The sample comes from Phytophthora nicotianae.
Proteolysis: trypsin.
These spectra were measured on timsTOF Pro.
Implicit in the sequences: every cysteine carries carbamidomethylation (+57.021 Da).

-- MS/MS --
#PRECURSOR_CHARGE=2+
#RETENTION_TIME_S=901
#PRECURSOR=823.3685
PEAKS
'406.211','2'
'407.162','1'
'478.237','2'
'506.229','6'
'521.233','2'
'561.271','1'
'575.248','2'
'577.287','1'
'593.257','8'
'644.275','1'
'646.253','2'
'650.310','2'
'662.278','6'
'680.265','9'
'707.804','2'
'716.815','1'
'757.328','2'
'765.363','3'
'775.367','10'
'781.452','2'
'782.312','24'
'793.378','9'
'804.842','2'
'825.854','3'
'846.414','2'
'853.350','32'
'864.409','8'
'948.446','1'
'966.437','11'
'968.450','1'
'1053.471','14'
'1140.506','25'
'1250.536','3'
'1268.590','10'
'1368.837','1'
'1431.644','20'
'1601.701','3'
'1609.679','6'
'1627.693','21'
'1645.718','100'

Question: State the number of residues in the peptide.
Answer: Its length is 15 residues.

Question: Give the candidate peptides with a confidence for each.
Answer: VDYQSSLATCDGSSR
Certainty: almost certain
Next best: n/a

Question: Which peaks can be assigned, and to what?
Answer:
406.211 y4
407.162 int(DYQ)
506.229 b4
521.233 y5
575.248 b5-H2O
593.257 b5
662.278 b6-H2O
707.804 y13-NH3^2
775.367 b7-H2O
782.312 y7
793.378 b7
846.414 b8-H2O
853.350 y8
864.409 b8
948.446 b9-NH3
966.437 y9
1053.471 y10
1140.506 y11
1250.536 y12-H2O
1431.644 y13
1645.718 precursor

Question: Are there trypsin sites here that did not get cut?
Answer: None present.

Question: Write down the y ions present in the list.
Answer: y4, y5, y7, y8, y9, y10, y11 and y13.